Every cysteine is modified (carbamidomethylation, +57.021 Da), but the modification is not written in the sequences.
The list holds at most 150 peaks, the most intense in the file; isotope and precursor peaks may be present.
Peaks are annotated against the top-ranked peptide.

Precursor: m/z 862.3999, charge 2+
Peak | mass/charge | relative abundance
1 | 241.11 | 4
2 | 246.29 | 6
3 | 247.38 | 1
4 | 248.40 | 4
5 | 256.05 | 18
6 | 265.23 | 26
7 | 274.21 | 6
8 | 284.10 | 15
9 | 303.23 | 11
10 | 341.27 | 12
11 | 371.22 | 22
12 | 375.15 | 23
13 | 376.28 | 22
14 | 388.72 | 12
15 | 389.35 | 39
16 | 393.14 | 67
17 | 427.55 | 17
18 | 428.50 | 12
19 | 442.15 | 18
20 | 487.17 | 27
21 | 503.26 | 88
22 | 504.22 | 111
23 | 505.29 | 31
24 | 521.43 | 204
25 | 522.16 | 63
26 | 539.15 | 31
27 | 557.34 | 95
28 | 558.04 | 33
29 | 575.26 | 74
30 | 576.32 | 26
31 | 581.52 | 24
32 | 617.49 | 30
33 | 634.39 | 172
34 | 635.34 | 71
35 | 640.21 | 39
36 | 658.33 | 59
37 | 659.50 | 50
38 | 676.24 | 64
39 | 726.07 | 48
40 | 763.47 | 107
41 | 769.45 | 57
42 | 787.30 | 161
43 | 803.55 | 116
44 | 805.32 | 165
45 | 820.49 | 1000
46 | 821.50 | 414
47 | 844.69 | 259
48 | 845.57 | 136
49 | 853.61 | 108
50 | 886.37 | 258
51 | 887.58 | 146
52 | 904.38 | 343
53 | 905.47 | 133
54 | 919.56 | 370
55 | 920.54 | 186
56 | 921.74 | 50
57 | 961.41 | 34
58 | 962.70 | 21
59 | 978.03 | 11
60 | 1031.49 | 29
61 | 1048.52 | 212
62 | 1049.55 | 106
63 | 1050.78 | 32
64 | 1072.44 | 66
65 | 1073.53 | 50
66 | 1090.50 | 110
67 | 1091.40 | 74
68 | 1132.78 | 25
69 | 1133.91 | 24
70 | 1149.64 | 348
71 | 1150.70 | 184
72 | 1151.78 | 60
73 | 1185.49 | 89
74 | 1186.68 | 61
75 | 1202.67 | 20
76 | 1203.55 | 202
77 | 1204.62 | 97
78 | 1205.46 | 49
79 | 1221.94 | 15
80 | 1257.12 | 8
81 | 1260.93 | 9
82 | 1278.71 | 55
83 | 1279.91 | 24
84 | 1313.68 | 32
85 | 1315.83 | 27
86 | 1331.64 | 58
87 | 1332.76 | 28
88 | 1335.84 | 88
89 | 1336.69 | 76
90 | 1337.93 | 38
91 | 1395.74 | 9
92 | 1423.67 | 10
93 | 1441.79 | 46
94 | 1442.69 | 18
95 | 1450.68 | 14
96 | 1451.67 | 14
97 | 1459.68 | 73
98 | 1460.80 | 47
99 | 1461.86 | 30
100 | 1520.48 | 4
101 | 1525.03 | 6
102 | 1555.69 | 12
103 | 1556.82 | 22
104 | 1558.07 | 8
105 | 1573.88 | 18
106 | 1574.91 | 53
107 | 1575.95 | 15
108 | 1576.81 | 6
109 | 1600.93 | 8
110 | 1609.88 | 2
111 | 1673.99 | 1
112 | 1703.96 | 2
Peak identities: y2 (265.23); b4-H2O (371.22); y3 (393.14); y4-H2O (503.26); y4-NH3 (504.22); y4-NH3 isotope (505.29); y4 (521.43); b6-H2O (557.34); b6 (575.26); b6 isotope (576.32); y5-NH3 (617.49); y5 (634.39); y5 isotope (635.34); b7-H2O (658.33); b7 (676.24); y13^2 (726.07); y6 (763.47); b8-H2O (787.30); y7-NH3 (803.55); b8 (805.32); y7 (820.49); y7 isotope (821.50); p-H2O^2 (853.61); b9-H2O (886.37); b9 (904.38); b9 isotope (905.47); y8 (919.56); y8 isotope (920.54); b10 (961.41); y9-NH3 (1031.49); y9 (1048.52); y9 isotope (1049.55); b11-H2O (1072.44); b11-H2O isotope (1073.53); b11 (1090.50); b11 isotope (1091.40); y10 (1149.64); y10 isotope (1150.70); b12-H2O (1185.49); b12-H2O isotope (1186.68); b12 (1203.55); b12 isotope (1204.62); y11 (1278.71); y11 isotope (1279.91); b13-H2O (1313.68); b13 (1331.64); b13 isotope (1332.76); y12 (1335.84); y12 isotope (1336.69); b14-H2O (1441.79); b14 (1459.68); b14 isotope (1460.80); b15-NH3 (1556.82)
First choice: DGTDGETEVGEIQQNK[+4.0251] (confidence 0.99)
Mods: a SILAC label on K16 | Calculated monoisotopic mass: 1722.7846 Da | Precursor error: +0.4 ppm | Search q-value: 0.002 | Species: Homo sapiens | Observed mass: 1722.785 Da | Residues whose order the peaks leave open: D1-T3, N15-K16

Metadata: Material from Homo sapiens was analysed. Experimental condition: strain: HEK293 Flp-In T-REx; material: GFP-Trap immunoprecipitate from whole-cell extract; treatment: doxycycline induction of GFP-tagged bait; time: 3 h induction; extract: SDS-PAGE gel slices, in-gel trypsin digest; mixed silac conditions: parental control cells (light), GFP-NHP2 (medium), GFP-GAR1 (heavy). Proteins were digested with trypsin. Mass spectrometer used: LTQ Orbitrap Elite. MS2 resolution: low (0.5 m/z tolerance).